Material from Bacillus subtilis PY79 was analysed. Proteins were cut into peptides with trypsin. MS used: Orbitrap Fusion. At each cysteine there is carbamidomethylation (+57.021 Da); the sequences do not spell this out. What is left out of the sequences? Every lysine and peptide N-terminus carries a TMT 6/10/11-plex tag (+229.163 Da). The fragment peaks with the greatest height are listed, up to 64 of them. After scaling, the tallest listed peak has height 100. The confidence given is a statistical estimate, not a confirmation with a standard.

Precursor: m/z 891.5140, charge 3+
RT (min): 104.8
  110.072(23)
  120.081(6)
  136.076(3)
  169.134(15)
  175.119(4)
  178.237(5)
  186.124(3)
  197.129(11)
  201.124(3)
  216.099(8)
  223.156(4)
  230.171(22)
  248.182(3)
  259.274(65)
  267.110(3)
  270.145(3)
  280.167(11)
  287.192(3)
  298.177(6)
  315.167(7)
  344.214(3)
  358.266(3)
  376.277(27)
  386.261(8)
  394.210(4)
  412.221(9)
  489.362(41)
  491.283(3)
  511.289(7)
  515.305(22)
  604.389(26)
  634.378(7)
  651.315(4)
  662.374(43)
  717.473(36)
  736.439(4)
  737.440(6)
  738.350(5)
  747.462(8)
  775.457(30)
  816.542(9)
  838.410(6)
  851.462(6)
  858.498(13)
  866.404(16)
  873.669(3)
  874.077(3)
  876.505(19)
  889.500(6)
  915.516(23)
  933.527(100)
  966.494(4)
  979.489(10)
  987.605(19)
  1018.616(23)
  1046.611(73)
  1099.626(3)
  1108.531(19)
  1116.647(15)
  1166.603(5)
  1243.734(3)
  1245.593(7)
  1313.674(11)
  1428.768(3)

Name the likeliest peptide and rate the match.
GVEFLTGLPVTNVEGNVIDLK
Confidence: 99%

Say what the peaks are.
[(933.527, "b7"), (1046.611, "b8"), (662.374, "b4"), (489.362, "y2"), (717.473, "y4"), (775.457, "b5"), (376.277, "y1"), (604.389, "y3"), (915.516, "b7-H2O"), (1018.616, "a8"), (515.305, "b3"), (230.171, "whole tag"), (876.505, "b6"), (987.605, "y7"), (169.134, "int PV-CO"), (1116.647, "y8"), (858.498, "b6-H2O"), (197.129, "int PV"), (280.167, "int PVT-H2O"), (412.221, "int PVTN"), (816.542, "y5"), (216.099, "int TN"), (386.261, "b2"), (747.462, "a5"), (634.378, "a4"), (511.289, "int PVTNV"), (315.167, "int VTN"), (298.177, "int PVT"), (120.081, "F immonium"), (201.124, "int VT"), (358.266, "a2"), (1099.626, "y8-NH3"), (287.192, "b1")]

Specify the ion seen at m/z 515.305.
m/z 515.305 represents b3, namely the first 3 residues (GVE), charge 1+.